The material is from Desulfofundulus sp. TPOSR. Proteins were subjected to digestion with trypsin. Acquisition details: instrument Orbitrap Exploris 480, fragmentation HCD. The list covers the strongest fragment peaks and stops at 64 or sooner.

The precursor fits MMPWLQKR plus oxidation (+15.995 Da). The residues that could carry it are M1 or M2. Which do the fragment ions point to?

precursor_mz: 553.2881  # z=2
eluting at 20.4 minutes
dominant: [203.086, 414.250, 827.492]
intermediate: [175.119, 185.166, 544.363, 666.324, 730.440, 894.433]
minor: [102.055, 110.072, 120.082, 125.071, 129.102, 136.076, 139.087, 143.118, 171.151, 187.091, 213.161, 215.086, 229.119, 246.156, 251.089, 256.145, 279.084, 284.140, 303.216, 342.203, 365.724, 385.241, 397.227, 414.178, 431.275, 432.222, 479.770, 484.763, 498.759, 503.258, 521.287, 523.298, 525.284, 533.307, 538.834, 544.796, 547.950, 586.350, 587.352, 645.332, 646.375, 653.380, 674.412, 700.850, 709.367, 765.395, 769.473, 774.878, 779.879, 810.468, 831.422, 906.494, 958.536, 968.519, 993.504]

Localization to M1 is in line with y7^2+ at 479.770 and y7 at 958.536; localization to M2 is not. The modification resides on M1; written in full, M(+15.99)MPWLQKR.

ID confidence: near certain, 99%
Ion assignments:
y1 +R: 175.12
y2 +K: 303.22
y3 +Q: 431.28
y4 +L: 544.36
y5 +W: 730.44
y5^2+: 365.72
y6 +P: 827.49
y6^2+: 414.25
y7 +M: 958.54
y7^2+: 479.77
b2 +M(+15.99)M: 279.08
y6-17: 810.47
b2-64: 215.09
a2: 251.09
prec-64^2+: 521.29
internal PW-28: 256.15
internal PW: 284.14
internal PWL: 397.23
internal PWLQ: 525.28
internal PWLQK: 653.38